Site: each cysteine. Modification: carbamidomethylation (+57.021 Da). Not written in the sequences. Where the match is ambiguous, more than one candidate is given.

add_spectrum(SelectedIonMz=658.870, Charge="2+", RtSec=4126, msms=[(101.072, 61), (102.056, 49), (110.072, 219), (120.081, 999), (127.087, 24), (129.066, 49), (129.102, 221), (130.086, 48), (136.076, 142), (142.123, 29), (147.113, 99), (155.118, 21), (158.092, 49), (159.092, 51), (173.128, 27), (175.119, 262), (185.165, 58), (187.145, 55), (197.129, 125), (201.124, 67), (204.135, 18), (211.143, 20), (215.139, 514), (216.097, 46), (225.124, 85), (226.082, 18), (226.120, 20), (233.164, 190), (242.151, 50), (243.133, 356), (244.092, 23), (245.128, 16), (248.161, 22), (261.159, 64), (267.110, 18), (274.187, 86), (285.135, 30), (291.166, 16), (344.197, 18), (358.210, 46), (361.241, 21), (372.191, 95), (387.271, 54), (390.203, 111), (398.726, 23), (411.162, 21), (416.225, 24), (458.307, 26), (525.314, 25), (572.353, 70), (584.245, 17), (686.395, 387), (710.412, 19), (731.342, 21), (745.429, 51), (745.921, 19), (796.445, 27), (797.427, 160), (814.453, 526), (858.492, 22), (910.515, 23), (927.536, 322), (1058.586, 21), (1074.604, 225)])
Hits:
  ELFLQNNALVR: almost certain
Share of listed intensity explained: 72% | Bonds covered: 9 of 10 | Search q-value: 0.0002 | Neutral mass: 1315.725 Da | Order not shown by the fragments: E1-L2
Annotated peaks: 101.072 Imm-Q, 102.056 a1, 120.081 Imm-F, 158.092 y1-NH3, 175.119 y1, 215.139 a2, 225.124 b2-H2O, 233.164 internal LF-CO, 242.151 internal LQ, 243.133 b2, 261.159 internal LF, 274.187 y2, 372.191 b3-H2O, 387.271 y3, 390.203 b3, 458.307 y4, 572.353 y5, 686.395 y6, 797.427 y7-NH3, 814.453 y7, 910.515 y8-NH3, 927.536 y8, 1074.604 y9

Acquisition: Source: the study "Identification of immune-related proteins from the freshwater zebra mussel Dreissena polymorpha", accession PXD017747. Sample origin: Dreissena polymorpha. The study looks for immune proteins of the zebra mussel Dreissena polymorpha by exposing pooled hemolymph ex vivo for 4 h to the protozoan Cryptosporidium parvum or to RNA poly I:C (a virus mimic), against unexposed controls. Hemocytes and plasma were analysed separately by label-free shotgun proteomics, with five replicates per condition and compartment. Proteins were subjected to digestion with trypsin. Acquisition instrument: Q Exactive HF.